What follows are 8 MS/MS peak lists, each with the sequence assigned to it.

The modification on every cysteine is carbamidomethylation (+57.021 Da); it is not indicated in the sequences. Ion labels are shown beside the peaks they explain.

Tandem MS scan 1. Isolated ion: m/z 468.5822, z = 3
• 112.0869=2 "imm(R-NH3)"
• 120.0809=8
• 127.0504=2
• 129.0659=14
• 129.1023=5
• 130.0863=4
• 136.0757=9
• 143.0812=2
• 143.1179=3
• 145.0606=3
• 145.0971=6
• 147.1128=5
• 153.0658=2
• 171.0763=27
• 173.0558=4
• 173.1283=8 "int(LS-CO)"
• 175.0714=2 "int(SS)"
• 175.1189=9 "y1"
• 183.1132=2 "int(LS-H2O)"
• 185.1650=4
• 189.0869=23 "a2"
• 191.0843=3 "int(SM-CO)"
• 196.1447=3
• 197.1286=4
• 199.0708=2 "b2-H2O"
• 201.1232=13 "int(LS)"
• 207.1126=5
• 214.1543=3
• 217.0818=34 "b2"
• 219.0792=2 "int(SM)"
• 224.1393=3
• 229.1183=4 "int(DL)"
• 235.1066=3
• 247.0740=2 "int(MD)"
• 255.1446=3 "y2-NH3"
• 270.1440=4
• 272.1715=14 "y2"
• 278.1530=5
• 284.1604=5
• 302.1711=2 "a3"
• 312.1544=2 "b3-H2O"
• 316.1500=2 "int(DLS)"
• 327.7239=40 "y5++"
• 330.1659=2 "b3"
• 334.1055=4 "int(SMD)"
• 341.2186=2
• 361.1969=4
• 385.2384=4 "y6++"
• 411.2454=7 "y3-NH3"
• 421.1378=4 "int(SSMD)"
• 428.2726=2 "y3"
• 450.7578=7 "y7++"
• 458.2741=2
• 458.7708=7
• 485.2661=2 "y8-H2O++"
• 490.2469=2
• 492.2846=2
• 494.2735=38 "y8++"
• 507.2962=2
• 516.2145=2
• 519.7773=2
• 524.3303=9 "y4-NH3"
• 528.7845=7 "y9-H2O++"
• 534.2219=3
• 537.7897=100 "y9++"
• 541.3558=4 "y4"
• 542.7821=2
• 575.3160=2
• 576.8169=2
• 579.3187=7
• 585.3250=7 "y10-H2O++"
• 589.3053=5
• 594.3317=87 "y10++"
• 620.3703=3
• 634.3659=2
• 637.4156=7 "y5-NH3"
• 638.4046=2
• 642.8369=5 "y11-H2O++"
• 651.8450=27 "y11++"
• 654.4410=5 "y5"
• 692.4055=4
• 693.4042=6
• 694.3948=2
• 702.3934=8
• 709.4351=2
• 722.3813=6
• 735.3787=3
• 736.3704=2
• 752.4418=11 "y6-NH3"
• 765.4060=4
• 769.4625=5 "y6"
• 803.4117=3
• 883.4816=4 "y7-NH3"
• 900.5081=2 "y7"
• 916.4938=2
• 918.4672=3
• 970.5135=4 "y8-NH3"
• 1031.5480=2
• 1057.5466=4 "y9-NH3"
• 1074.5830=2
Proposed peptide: TDLSSMDLIRPR
Assignment confidence: 0.99
Alternatives: n/a

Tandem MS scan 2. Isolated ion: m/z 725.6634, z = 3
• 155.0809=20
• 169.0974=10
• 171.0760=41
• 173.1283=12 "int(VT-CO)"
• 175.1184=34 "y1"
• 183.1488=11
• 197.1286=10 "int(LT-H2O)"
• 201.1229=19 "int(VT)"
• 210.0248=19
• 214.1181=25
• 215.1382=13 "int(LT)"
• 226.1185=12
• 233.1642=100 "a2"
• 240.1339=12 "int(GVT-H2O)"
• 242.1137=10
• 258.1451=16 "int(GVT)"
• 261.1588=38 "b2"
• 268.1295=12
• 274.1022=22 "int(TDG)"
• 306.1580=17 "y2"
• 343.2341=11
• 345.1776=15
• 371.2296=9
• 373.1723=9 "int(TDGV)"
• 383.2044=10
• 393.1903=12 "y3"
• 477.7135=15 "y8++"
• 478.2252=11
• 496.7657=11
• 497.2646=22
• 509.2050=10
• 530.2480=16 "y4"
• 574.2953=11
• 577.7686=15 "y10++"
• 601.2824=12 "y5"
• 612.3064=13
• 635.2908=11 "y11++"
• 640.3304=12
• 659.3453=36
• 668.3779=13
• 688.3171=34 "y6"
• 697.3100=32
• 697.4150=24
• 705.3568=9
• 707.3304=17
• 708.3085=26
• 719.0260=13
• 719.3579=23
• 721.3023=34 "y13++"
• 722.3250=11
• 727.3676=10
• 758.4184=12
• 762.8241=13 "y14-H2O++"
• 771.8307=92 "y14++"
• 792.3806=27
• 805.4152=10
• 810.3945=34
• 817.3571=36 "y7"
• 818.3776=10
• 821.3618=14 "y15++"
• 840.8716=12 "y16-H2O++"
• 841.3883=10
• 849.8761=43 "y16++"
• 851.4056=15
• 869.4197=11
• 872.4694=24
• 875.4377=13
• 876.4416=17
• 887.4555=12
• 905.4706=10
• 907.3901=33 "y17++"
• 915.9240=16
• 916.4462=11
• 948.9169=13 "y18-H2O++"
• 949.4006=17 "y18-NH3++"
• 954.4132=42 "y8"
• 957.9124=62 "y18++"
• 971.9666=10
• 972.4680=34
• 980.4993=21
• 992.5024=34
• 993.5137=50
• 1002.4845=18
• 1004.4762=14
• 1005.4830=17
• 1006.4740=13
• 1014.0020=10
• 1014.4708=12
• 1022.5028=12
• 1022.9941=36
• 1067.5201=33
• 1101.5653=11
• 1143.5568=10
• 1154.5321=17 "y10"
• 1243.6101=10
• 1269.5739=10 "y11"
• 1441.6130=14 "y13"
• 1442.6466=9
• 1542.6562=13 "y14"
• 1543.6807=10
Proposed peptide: FLTDGVTGN(+0.98)DSLHESAHSMR
Assignment confidence: 0.99
Alternatives: n/a

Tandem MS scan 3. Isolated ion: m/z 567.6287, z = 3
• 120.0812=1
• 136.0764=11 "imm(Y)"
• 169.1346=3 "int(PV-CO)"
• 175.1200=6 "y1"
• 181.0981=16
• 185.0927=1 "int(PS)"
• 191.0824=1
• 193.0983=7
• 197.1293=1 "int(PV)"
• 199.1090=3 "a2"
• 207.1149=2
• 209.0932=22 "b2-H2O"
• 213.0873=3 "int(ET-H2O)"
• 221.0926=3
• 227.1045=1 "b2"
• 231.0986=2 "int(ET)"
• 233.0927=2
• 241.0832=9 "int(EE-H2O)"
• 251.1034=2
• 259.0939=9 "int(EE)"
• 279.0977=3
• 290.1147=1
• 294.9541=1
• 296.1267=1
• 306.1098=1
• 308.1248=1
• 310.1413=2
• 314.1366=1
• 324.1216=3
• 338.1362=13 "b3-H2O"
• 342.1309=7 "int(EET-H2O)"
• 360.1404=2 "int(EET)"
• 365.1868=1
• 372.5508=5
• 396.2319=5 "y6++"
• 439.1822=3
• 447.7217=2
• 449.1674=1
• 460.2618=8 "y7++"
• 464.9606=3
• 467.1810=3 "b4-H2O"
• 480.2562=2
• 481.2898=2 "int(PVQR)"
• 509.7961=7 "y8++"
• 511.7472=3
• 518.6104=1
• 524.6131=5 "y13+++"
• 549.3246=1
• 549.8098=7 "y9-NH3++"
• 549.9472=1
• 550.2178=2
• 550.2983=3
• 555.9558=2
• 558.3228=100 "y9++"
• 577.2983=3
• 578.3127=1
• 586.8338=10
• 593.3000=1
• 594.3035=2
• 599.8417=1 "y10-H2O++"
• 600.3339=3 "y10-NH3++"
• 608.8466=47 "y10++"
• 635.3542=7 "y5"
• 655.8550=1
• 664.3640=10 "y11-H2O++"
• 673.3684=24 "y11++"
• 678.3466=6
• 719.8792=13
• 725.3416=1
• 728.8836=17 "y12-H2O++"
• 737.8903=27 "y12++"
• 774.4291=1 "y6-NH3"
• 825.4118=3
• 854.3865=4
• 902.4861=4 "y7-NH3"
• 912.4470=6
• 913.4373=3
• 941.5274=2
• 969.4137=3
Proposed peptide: EPEETPVQRPSLYR
Assignment confidence: 0.99
Alternatives: n/a

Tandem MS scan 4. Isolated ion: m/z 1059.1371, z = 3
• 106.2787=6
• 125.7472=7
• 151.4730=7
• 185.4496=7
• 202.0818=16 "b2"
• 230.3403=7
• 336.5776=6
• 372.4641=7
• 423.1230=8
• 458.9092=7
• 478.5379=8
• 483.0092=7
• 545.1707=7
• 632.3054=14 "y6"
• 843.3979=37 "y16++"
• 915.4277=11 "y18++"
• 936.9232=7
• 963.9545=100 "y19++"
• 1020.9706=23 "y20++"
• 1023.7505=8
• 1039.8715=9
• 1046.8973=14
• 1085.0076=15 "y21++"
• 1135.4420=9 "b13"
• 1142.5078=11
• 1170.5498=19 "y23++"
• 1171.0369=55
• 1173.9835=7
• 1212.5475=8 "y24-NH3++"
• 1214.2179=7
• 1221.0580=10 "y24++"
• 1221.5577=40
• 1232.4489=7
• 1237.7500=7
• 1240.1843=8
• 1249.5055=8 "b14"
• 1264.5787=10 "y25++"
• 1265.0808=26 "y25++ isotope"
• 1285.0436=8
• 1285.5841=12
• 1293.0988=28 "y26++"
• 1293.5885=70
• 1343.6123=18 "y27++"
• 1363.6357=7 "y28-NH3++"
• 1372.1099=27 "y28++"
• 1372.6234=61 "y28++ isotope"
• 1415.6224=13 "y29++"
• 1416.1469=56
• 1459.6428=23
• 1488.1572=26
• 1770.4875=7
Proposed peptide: NSGSSGTGSTGNQNPGSPRPGSTGTWNPGSSER
Assignment confidence: 0.90
Alternatives: n/a

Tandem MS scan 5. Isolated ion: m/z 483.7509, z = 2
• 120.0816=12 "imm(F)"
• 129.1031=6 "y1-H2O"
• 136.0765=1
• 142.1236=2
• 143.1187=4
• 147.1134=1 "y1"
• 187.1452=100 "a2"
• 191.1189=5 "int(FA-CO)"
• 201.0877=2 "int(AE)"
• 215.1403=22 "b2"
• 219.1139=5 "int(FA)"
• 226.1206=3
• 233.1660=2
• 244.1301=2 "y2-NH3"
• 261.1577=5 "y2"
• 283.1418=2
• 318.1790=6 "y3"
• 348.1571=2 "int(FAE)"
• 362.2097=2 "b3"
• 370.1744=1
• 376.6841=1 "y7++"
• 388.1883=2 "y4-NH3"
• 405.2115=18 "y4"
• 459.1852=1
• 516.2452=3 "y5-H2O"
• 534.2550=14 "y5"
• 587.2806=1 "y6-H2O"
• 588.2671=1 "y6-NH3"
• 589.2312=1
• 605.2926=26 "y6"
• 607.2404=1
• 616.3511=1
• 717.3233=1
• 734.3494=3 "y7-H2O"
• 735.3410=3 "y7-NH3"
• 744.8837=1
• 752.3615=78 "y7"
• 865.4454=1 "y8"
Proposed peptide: TLFAESGNK
Assignment confidence: 0.99
Alternatives: n/a

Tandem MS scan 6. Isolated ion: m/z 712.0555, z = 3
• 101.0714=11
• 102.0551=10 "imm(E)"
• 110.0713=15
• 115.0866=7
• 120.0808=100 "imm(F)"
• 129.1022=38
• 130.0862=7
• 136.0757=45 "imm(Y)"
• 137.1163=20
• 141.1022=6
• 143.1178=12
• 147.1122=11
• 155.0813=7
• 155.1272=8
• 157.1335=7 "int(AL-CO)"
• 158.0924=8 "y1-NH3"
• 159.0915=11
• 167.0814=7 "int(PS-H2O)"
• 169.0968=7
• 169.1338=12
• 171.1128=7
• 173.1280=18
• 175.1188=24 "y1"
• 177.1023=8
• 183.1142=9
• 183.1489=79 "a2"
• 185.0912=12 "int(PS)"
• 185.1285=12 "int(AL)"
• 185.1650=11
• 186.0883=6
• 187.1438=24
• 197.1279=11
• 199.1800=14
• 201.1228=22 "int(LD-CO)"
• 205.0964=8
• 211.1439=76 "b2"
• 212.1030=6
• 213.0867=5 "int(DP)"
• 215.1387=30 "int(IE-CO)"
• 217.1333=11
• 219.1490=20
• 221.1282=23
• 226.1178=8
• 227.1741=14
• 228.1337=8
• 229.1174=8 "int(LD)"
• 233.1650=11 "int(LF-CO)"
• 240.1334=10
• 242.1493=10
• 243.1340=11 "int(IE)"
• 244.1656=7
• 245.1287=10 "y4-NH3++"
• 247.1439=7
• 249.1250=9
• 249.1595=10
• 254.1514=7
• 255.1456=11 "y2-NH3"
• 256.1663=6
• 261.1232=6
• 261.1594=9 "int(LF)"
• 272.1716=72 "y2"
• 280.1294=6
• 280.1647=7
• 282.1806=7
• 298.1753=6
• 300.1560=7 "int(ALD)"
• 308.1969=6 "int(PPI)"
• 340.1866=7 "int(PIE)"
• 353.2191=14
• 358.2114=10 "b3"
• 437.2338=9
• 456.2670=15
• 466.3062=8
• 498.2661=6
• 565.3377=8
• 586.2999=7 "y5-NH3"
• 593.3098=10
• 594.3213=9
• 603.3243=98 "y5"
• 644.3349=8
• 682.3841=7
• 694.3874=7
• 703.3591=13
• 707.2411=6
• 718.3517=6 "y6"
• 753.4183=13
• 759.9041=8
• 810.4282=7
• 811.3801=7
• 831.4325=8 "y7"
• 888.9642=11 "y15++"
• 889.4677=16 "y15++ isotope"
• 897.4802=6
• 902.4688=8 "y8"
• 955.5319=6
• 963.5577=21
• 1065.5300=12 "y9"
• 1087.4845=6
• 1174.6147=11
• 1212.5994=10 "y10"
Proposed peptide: PLFPPIEKFYALDPSFPR
Assignment confidence: 0.99
Alternatives: n/a

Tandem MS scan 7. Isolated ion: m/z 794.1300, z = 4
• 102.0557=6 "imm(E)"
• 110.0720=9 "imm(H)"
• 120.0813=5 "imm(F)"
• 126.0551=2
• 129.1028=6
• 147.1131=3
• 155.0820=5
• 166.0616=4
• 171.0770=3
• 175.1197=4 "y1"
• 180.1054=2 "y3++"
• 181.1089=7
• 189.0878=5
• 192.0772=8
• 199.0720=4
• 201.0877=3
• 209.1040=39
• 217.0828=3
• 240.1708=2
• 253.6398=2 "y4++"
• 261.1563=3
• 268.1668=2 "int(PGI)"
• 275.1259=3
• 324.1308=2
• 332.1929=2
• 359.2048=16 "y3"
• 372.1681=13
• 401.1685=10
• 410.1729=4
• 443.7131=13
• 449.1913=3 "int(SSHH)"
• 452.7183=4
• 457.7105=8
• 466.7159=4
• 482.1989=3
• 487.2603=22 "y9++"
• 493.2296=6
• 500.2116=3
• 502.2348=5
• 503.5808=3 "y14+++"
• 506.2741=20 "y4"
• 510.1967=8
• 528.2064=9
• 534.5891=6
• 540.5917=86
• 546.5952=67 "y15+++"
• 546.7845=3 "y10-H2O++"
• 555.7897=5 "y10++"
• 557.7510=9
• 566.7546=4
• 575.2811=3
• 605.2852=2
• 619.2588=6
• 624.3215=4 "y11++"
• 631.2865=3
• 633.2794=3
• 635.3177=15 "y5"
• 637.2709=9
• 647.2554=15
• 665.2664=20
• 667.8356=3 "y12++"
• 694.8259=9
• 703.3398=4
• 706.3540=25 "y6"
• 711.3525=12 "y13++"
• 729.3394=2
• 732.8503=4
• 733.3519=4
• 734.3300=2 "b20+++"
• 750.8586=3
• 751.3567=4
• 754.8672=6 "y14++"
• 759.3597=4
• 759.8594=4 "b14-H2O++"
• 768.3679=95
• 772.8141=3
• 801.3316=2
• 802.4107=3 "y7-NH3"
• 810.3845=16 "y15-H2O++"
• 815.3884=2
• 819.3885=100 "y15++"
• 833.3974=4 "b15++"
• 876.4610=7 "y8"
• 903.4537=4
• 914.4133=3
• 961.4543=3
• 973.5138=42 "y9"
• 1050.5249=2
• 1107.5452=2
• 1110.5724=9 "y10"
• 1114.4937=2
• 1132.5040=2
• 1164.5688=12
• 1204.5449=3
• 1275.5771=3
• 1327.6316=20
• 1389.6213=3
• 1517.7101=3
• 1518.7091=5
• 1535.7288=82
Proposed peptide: (+42.01)-ESRGSESGIFTNTKESSSHHPGIAEFPSR
Assignment confidence: 0.85
Alternatives: n/a

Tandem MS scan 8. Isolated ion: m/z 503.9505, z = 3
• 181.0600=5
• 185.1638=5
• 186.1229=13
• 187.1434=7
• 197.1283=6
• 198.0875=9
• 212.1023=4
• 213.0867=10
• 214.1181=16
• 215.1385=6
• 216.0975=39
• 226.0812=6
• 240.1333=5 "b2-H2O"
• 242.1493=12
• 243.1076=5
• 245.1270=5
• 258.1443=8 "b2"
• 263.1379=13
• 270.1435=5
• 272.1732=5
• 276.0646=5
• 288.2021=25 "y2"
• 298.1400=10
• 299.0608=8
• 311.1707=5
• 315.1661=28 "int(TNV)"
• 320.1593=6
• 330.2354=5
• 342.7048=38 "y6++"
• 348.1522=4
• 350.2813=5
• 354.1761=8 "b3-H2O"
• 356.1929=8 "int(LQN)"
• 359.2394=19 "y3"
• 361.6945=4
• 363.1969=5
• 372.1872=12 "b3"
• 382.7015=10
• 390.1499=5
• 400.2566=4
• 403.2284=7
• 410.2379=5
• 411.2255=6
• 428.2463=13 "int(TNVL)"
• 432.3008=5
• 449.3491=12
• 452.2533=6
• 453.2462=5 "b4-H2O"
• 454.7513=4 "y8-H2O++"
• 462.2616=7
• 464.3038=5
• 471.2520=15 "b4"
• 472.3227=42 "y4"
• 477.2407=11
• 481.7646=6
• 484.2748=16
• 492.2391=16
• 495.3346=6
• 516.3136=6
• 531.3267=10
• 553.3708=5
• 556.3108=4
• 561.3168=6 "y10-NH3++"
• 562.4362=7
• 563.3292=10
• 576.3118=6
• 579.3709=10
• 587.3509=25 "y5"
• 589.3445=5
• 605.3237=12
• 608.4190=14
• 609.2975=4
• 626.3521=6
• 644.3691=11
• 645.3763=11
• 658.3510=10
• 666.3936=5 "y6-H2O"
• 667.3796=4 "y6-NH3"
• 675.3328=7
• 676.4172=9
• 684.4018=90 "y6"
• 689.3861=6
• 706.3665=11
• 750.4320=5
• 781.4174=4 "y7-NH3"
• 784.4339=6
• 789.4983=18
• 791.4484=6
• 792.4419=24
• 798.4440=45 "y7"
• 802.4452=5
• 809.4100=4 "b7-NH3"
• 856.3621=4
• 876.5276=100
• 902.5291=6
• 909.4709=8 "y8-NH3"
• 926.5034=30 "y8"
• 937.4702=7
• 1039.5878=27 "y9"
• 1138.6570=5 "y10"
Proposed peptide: (+43.01)-ITNVLQNPDLALR
Assignment confidence: 0.99
Alternatives: n/a

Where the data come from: Taxonomy: Homo sapiens. MS2 fragmentation method: HCD.